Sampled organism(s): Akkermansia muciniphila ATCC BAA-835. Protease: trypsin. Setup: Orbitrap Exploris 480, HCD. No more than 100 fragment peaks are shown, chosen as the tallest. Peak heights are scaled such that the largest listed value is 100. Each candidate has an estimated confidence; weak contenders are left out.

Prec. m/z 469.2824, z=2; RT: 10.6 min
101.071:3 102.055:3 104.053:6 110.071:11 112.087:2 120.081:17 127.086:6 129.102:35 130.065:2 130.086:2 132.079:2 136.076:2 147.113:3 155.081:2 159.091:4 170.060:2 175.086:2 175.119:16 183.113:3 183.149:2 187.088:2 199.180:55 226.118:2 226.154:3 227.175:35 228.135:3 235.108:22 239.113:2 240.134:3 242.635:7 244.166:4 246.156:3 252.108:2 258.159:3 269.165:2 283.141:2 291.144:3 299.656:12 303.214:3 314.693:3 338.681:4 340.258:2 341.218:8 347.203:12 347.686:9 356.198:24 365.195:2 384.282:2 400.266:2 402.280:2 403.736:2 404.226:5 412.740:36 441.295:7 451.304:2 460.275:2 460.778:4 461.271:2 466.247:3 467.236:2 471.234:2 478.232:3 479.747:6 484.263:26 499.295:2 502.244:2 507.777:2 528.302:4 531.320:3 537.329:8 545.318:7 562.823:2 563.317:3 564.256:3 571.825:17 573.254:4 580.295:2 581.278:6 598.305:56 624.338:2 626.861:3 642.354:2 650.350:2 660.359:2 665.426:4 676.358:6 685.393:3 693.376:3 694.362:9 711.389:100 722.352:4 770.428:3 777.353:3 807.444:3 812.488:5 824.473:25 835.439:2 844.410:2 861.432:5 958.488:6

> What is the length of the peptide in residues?
8 residues in total.

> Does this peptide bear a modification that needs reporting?
No modifications to list.

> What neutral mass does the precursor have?
936.550 Da, i.e. (m/z − 1.00728) × 2.

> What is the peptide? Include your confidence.
1. ILLNHTAR (99%)

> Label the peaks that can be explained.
[(110.07, "Imm-H"), (112.09, "Imm-R-NH3"), (175.12, "y(1)"), (199.18, "a(2)"), (227.18, "b(2)"), (228.14, "internal-LN"), (239.11, "internal-HT"), (242.64, "y(4)^2+"), (246.16, "y(2)"), (252.11, "internal-NH"), (291.14, "y(5)-NH3^2+"), (299.66, "y(5)^2+"), (340.26, "b(3)"), (341.22, "internal-LLN"), (347.20, "y(3)"), (347.69, "y(6)-NH3^2+"), (356.20, "y(6)^2+"), (365.20, "internal-LNH"), (403.74, "y(7)-H2O^2+"), (404.23, "y(7)-NH3^2+"), (412.74, "y(7)^2+"), (460.28, "precursor-H2O^2+"), (466.25, "y(4)-H2O"), (467.24, "y(4)-NH3"), (484.26, "y(4)"), (580.30, "y(5)-H2O"), (581.28, "y(5)-NH3"), (598.31, "y(5)"), (693.38, "y(6)-H2O"), (694.36, "y(6)-NH3"), (711.39, "y(6)"), (807.44, "y(7)-NH3"), (824.47, "y(7)")]

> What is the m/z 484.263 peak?
That's y(4) at m/z 484.263, in other words the last 4 residues (HTAR), charge 1+.